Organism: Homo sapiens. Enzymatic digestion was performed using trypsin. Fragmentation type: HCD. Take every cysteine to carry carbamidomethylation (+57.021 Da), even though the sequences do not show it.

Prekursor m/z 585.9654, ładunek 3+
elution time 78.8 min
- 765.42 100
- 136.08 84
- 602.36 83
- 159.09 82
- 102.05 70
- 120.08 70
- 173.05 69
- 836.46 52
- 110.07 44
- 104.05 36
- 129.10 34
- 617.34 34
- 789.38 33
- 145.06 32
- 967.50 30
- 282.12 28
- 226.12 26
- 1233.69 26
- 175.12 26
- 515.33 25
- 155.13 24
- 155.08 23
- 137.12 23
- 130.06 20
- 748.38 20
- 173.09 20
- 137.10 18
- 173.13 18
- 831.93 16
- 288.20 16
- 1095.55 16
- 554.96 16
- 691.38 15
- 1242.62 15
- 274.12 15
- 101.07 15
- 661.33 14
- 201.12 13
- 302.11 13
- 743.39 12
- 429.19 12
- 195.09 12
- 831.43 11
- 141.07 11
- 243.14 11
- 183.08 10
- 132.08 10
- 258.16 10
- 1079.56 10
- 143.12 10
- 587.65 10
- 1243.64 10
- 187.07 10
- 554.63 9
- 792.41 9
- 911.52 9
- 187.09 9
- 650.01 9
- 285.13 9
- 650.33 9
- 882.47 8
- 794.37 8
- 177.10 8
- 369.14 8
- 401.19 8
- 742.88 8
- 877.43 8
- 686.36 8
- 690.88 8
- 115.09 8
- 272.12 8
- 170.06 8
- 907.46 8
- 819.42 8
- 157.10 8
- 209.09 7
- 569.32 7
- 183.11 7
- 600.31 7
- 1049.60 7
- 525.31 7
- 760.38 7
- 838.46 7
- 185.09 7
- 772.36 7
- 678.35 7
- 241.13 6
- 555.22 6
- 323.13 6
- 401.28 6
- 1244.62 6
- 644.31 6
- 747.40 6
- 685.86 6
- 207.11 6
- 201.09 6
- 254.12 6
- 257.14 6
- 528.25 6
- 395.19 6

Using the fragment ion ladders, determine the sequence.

The precursor ion at m/z 585.9654 carries charge 3+, so its neutral mass is 1754.874 Da.

y series from the C-terminal end, starting value H2O + H+ (19.018):
y1 175.12: +156.10 = R
y2 288.20: +113.08 = L/I
y3 401.28: +113.08 = L/I
y4 515.33: +114.05 = N
y5 602.36: +87.03 = S
y6 765.42: +163.06 = Y
y7 836.46: +71.04 = A
y8 967.50: +131.04 = M
y9 1095.55: +128.05 = Q
y10 1242.62: +147.07 = F
Beyond the last y ion, up to the whole peptide (MH+): 513.26 = a stretch of undetermined residues

b series, read from the N-terminus, starting from a proton (1.007):
b(n) 173.05: +172.04 = maybe D + G; order not shown
b(n) 272.12: +99.07 = V
b(n) 661.33: +389.21 = a stretch of undetermined residues
b(n) 789.38: +128.05 = Q

Across the two ladders, b 272.12 to the complement of y 1242.62: 242.15 = maybe K + N; order not shown

That gives {172.04}V{242.15}FQMAYSNLLR; these steps do not settle the rest. L stands for leucine or isoleucine, which have the same mass.

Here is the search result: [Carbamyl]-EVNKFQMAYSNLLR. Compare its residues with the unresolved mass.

Gap 172.04 -> [Carbamyl]-E (172.048)
Gap 242.15 -> NK (242.138)
The whole peptide comes to 1754.877 Da, against 1754.874 measured.

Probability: 0.99
Interpreted peaks: Q immonium (101.07); E immonium (102.05); M immonium (104.05); F immonium (120.08); Y immonium (136.08); a1 (145.06); b1 (173.05); y1 (175.12); internal NK (243.14); b2-H2O (254.12); b2 (272.12); y2 (288.20); b3-NH3 (369.14); b6(2+) (395.19); y3 (401.28); y4 (515.33); y5 (602.36); b5 (661.33); y11(2+) (685.86); y11(2+) M+1 (686.36); y12(2+) (742.88); y12(2+) M+1 (743.39); y6 (765.42); b6-NH3 (772.36); b6 (789.38); y13(2+) (792.41); y7 (836.46); y8 (967.50); y9 (1095.55); y10 (1242.62)